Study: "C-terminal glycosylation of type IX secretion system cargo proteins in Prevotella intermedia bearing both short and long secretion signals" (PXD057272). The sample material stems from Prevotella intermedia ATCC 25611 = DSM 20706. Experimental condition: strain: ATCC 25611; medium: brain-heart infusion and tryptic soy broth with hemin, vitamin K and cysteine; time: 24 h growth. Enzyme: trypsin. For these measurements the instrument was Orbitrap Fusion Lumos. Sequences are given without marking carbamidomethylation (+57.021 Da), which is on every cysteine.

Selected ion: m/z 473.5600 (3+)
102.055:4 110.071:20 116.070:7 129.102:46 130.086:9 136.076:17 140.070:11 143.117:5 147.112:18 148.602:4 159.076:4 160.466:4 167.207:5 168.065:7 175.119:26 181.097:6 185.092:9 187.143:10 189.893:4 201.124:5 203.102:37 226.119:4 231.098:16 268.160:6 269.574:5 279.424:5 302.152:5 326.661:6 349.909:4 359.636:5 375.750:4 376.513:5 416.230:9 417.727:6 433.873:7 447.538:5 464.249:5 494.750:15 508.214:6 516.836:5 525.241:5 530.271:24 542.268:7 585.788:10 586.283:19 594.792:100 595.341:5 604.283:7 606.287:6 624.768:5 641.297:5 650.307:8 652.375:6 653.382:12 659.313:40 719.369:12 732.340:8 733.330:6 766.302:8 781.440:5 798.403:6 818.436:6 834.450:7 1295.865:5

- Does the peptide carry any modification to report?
  No, none to report.

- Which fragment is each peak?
  594.792: y9^2, 659.313: y10^2, 203.102: a2, 175.119: y1, 530.271: y8^2, 110.071: immonium H, 136.076: immonium Y, 231.098: b2, 494.750: y7^2, 585.788: y9-H2O^2, 650.307: y10-H2O^2, 604.283: y4, 733.330: y5, 102.055: immonium E

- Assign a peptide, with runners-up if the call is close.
  TEEAVREHYER [0.99]

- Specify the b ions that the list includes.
  b2.

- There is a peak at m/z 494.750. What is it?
  m/z 494.750, ion y7^2, the last 7 residues (VREHYER), charge 2+.

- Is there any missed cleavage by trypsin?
  1, after R6.

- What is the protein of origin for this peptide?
  Uncharacterized protein (CTM46_08755, A0A2D3LLR1), residues 75 to 85; number of other genes with the same peptide: 11.